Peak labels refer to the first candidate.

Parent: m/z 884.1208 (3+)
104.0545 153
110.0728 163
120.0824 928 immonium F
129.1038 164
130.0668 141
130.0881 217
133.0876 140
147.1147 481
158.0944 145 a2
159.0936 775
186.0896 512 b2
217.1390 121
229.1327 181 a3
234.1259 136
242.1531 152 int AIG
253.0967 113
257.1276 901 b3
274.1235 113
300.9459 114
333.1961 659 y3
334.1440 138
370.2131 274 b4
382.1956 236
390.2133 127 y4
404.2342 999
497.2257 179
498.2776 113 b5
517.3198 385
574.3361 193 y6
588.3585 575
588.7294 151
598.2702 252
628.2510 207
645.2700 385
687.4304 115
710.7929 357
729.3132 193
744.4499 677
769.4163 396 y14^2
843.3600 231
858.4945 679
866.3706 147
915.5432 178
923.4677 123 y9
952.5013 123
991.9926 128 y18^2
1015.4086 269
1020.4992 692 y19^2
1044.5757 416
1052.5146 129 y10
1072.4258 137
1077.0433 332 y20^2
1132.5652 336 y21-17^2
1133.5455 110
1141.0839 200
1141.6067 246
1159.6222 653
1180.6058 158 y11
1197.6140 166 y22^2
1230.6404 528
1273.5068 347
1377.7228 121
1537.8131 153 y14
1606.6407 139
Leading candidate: NAAIQIGSQDDPFIKEYADAIGASR [0.99]
Elemental formula: C115H180N32O40; Precursor mass error: +14.0 ppm; Matched intensity: 36%; Backbone bonds with an ion: 13 of 24; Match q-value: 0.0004; Source protein: Aldehyde-alcohol dehydrogenase (adhE, A0AB35G039); Measured neutral mass: 2649.341 Da; Order not shown by the fragments: N1-A2, S8-D11, P12-I14, Y17-D19, A20-I21, A23-R25

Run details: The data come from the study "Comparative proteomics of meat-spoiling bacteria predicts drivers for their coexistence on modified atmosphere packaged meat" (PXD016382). Sample details: material: bacterial cells; medium: meat simulation medium; time: exponential growth phase. The peptides come from proteins digested with trypsin. Data were collected with HCD fragmentation on Q Exactive HF-X.